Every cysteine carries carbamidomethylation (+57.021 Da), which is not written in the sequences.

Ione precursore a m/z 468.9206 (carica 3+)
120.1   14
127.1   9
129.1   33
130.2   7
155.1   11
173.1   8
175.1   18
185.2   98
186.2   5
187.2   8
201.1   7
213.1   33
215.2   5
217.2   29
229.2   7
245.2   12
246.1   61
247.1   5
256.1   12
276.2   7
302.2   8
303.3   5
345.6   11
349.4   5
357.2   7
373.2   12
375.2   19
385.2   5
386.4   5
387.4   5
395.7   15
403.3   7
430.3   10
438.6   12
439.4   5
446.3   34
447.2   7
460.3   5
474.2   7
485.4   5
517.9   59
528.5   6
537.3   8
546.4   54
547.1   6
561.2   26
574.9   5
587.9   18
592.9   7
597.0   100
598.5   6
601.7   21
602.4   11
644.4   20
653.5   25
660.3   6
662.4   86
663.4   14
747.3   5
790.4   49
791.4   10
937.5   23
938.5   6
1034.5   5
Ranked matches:
1) VLTGPFKTDAEAR | high, 99%
PTMs: none
Chemical formula: C62H101N17O20
Calculated mass: 1403.7409 Da
Precursor error: -0.6 ppm
Backbone bonds with an ion: 12 of 12
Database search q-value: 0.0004
Measured neutral mass: 1403.740 Da
Stretches of unproven order: none
Assignments:
120.1	immonium F
175.1	y1
185.2	a2
213.1	b2
229.2	y2-17
246.1	y2
345.6	y9^3+
357.2	y3-18
375.2	y3
395.7	y7^2+
446.3	y4
447.2	y4 M+1
460.3	y8-18^2+
517.9	y9^2+
537.3	y10-18^2+
546.4	y10^2+
561.2	y5
587.9	y11-18^2+
597.0	y11^2+
644.4	y12-18^2+ or y6-18
653.5	y12^2+
662.4	y6
663.4	y6 M+1
790.4	y7
791.4	y7 M+1
937.5	y8
938.5	y8 M+1
1034.5	y9

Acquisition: The study covers Rhizobium sp. Leaf68 and Sphingomonas sp. Leaf257. Digestion of the proteins employed trypsin. The spectra come from Orbitrap Fusion, and fragmentation was by HCD. Expect fragment mass errors of up to 0.5 m/z.